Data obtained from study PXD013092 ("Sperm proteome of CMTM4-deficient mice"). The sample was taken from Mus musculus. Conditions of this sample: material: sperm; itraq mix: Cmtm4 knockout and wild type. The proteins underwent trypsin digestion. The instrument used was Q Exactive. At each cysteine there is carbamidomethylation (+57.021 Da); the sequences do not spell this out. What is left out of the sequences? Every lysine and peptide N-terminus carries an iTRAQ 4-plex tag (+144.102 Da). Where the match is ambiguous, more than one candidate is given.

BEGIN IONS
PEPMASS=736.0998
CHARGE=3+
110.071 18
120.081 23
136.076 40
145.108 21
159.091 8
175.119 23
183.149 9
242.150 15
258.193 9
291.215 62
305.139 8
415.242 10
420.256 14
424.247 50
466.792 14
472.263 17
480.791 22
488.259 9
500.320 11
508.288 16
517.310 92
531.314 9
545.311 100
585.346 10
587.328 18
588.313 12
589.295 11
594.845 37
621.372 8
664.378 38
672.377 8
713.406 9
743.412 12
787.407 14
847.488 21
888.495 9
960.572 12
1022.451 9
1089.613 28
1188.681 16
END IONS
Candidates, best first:
  KSQASGIEVIQLFPEK 99%
Calculated mass: 2205.2734 Da; Error: +1.9 ppm; Bonds covered: 8 of 15; Species: Mus musculus
Assigned peaks: 291.215 [y1], 420.256 [y2], 517.310 [y3], 664.378 [y4], 847.488 [b6], 424.247 [b6^2+], 960.572 [b7], 480.791 [b7^2+], 1089.613 [b8], 545.311 [b8^2+], 1188.681 [b9], 594.845 [b9^2+], 888.495 [y6-NH3], 415.242 [b6-H2O^2+], 242.150 [internal IQ], 120.081 [immonium F], 145.108 [tag ion]